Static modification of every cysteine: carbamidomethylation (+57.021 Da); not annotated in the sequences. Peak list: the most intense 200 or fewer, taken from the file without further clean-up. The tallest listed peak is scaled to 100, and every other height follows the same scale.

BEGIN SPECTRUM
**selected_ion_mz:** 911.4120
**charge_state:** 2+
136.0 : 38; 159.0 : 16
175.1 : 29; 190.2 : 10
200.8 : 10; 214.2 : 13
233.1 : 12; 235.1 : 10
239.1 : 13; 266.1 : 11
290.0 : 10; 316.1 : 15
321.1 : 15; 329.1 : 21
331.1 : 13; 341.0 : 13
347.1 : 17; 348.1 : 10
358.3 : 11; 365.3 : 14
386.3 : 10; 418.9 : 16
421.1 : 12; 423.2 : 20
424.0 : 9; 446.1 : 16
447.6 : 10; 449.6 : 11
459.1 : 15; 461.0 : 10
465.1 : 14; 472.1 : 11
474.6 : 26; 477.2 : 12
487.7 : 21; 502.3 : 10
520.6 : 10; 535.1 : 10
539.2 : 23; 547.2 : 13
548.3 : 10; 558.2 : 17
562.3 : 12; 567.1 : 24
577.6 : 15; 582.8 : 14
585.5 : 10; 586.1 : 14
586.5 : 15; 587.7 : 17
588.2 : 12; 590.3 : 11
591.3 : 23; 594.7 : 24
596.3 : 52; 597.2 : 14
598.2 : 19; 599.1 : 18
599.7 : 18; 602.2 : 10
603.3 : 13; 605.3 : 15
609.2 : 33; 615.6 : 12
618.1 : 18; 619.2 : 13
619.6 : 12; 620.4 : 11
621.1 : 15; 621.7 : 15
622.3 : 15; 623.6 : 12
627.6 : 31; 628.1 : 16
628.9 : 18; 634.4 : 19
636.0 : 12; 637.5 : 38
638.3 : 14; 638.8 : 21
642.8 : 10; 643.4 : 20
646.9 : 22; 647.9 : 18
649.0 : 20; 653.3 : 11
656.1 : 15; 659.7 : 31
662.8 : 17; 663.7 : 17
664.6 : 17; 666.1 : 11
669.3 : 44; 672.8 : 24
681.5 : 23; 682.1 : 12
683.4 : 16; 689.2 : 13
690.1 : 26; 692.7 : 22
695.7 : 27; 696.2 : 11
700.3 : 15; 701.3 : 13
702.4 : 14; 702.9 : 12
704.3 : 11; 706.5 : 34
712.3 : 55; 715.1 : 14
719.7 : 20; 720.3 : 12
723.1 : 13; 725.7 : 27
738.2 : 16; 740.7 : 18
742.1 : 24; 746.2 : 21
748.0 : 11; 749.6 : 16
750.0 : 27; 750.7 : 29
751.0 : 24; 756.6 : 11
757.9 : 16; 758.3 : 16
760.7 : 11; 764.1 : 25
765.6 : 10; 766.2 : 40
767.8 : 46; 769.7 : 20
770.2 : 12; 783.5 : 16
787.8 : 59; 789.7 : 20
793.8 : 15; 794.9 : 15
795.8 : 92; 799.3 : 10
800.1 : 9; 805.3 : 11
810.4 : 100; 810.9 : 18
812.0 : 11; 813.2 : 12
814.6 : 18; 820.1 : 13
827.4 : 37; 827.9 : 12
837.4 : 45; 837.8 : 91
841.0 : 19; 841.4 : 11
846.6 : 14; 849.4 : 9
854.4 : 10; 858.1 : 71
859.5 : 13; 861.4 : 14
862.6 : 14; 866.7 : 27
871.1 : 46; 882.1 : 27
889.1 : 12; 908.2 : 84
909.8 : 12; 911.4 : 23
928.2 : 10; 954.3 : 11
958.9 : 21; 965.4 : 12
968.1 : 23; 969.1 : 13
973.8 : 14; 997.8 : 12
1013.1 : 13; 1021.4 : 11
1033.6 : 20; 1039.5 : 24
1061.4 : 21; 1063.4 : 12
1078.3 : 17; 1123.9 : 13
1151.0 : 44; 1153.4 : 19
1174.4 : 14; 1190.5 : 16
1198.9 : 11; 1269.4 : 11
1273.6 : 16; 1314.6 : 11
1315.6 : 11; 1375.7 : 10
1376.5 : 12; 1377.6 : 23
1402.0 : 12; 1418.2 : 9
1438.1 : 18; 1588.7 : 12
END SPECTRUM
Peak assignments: y1 +R 175.1; y6 669.3; y7 +T 770.2; y8 +G 827.4; y10 +SF 1061.4; y11 +E 1190.5; y13 +GE 1376.5; b4 446.1; b11 1153.4
Likeliest peptide: ATLCGEESFGTGSNHVR
Est. probability: 0.90
Molecular formula: C74H116N24O28S; Mass error: -0.9 ppm; Bonds covered: 7 of 16; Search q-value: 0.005; Protein's organism: Trichodesmium erythraeum; Precursor neutral mass: 1820.809 Da; Order not fixed by the main ion series: A1-C4, G5-E6, S8-F9, G12-V16

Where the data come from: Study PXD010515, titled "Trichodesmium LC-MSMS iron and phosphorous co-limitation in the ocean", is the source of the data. The sample analysed here came from Trichodesmium erythraeum IMS101. Sample conditions: strain: IMS101. The enzyme used for digestion was trypsin. The instrument used was Orbitrap Fusion. Expect fragment mass errors of up to 0.5 m/z.